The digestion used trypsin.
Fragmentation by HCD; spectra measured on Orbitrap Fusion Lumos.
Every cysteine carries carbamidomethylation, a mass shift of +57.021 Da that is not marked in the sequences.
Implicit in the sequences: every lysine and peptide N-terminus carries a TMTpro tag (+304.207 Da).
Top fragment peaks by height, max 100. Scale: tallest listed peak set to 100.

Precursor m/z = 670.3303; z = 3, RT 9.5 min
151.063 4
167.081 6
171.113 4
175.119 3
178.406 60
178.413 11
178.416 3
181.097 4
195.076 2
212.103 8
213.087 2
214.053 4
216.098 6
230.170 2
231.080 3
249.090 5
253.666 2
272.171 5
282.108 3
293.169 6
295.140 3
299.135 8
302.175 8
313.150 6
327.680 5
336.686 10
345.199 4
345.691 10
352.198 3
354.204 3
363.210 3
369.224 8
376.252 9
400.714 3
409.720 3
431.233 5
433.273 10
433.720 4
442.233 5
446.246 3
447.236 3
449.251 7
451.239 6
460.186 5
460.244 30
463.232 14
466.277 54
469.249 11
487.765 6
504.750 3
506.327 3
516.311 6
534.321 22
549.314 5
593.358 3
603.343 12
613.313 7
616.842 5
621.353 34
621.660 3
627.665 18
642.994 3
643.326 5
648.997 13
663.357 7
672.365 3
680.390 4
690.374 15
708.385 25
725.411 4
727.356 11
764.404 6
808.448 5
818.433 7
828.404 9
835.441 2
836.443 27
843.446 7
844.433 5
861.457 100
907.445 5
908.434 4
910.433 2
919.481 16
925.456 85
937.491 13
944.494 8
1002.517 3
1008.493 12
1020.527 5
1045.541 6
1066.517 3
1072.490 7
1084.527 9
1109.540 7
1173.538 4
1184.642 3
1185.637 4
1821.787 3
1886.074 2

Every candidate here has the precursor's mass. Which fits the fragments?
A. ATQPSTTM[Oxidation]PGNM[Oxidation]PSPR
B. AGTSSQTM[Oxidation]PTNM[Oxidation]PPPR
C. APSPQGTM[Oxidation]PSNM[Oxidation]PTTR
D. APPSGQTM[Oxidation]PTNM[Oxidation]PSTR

B
Series b and y, matched ions: 3 for A, 19 for B, 2 for C and 3 for D.

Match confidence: very strong, 99%
Fragment annotation: 861.457: y8-CH4SO+, 925.456: y8+, 466.277: y4+, 621.353: b4+, 836.443: b6+, 708.385: b5+, 534.321: b3+, 919.481: b7-H2O+, 690.374: b5-H2O+, 463.232: y8++, 937.491: b7+, 648.997: p-CH4SO+++, 603.343: b4-H2O+, 1008.493: y9-CH4SO+, 727.356: y6+, 433.273: b2+, 828.404: y7+, 1084.527: b8+, 376.252: b1+, 369.224: y3+, 1072.490: y9+, 449.251: y4-NH3+, 663.357: y6-CH4SO+, 1109.540: y10-CH4SO+, 613.313: y5+, 818.433: b6-H2O+, 516.311: b3-H2O+, 216.098: int. SQ, 764.404: y7-CH4SO+, 313.150: int. PTN, 460.186: int. M[Oxidation]PTN, 549.314: y5-CH4SO+, 249.090: int. TM[Oxidation], 907.445: y8-H2O+, 272.171: y2+, 431.233: y8-CH4SO++, 808.448: a6+, 1020.527: b8-CH4SO+, 908.434: y8-NH3+, 1173.538: y10+, 680.390: a5+, 1066.517: b8-H2O+, 175.119: y1+, 593.358: a4+, 506.327: a3+, 352.198: y3-NH3+, 231.080: int. TM[Oxidation]-H2O, 295.140: int. PTN-H2O